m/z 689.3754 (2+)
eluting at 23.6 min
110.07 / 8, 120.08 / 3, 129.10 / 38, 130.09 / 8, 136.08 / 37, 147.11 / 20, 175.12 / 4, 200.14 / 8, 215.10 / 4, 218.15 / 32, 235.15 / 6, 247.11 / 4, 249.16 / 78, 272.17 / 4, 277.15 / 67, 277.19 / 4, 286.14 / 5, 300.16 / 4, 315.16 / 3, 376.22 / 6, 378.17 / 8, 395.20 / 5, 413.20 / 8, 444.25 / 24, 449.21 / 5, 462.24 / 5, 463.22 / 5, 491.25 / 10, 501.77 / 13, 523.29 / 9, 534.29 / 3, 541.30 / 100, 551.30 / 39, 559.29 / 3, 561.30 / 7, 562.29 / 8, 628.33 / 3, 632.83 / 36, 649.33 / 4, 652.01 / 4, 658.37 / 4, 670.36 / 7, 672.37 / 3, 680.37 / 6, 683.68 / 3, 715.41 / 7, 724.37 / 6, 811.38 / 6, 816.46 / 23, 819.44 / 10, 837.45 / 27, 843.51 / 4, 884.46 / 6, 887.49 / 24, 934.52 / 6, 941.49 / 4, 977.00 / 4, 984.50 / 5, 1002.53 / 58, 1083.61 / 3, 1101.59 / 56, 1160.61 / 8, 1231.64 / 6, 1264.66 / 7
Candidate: LYVDAKFPPEAK
Reliability: 99%
Precursor error: +1.6 ppm; Share of listed intensity explained: 85%; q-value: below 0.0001; Species: Cellulophaga lytica; Precursor neutral mass: 1376.736 Da; Stretches of unproven order: K6-F7, P9-E10
Ions assigned: y5 = 541.30 | a2 = 249.16 | b2 = 277.15 | y9 = 1002.53 | y10 = 1101.59 | y10^2 = 551.30 | y1-H2O = 129.10 | immonium Y = 136.08 | y11^2 = 632.83 | y2 = 218.15 | b7 = 837.45 | y4 = 444.25 | y8 = 887.49 | y7 = 816.46 | y1 = 147.11 | y9^2 = 501.77 | b4 = 491.25 | b7-H2O = 819.44 | y5-H2O = 523.29 | y1-NH3 = 130.09 | int. YVD = 378.17 | y2-H2O = 200.14 | b5 = 562.29 | y11 = 1264.66 | y6-H2O = 670.36 | b3 = 376.22 | precursor-H2O^2 = 680.37 | b11 = 1231.64 | int. VDA = 286.14 | int. YVDA = 449.21 | int. PPEA = 395.20 | int. DAKF = 462.24 | int. VD = 215.10 | a5 = 534.29 | b6-H2O = 672.37 | immonium F = 120.08

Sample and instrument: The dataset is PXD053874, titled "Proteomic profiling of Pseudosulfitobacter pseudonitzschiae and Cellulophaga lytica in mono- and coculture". Species in the dataset: Cellulophaga lytica and Pseudosulfitobacter pseudonitzschiae. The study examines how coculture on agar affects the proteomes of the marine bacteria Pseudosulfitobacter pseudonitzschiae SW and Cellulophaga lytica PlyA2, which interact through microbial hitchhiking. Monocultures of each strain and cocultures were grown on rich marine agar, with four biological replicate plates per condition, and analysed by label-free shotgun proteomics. Recorded for this sample: material: cells from agar colonies; medium: RMAR agar (1.2% agar). Cleaved with trypsin. Spectra were recorded on Orbitrap Exploris 480 using HCD fragmentation.